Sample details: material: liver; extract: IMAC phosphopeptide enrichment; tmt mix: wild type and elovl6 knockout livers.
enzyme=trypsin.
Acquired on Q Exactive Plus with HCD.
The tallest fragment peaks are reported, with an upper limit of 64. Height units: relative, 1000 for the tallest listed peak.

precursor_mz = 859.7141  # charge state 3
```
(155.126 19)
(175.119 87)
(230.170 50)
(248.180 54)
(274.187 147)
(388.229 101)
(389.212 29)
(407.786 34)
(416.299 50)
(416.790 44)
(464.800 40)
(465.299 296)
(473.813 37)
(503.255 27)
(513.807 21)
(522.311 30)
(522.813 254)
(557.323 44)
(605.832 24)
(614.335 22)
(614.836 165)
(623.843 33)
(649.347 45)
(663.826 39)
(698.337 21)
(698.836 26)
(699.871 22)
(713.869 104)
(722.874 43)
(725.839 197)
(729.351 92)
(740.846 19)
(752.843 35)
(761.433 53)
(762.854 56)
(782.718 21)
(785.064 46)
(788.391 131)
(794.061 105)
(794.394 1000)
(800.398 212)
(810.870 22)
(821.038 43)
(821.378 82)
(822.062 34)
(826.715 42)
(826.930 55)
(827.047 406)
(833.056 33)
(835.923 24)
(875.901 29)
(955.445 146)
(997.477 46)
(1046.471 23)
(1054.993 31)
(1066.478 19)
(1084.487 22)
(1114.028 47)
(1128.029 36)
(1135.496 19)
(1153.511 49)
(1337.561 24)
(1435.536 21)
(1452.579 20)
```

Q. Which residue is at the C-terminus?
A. Arginine [R].

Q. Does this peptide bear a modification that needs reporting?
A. Yes. Mods: a TMT 6/10/11-plex tag on the N-terminus, a TMT 6/10/11-plex tag on K2, phosphorylation on S6 and phosphorylation on S8.

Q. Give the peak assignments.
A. y1 175.12, y2 274.19, y3 388.23, y4 503.26, y6 729.35, y8 955.45, y9 1084.49, b3^2 407.79, b4^2 465.30, b5^2 522.81, b7^2 663.83, y9-H2O 1066.48, y10-H3PO4 1153.51, y12-H3PO4 1435.54, b5-H2O^2 513.81, b6-H3PO4^2 557.32, b7-H3PO4^2 614.84, b8-H3PO4^2 698.34, b9-H3PO4^2 762.85, b11-H3PO4^2 875.90, b14-H3PO4^2 1046.47, prec-H3PO4^3 827.05, tag ion 230.17, b8-H3PO4^2 isotope 698.84

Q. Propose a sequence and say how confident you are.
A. (+229.16)-RK(+229.16)ADDS(+79.97)DS(+79.97)EPEPEDNVR 99%

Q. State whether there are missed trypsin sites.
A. The peptide has 2, after R1 and K2.

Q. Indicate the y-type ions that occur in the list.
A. y1, y2, y3, y4, y6, y8 and y9.

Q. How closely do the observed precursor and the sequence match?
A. m/z (calc) = 859.7139; error = +0.2 ppm.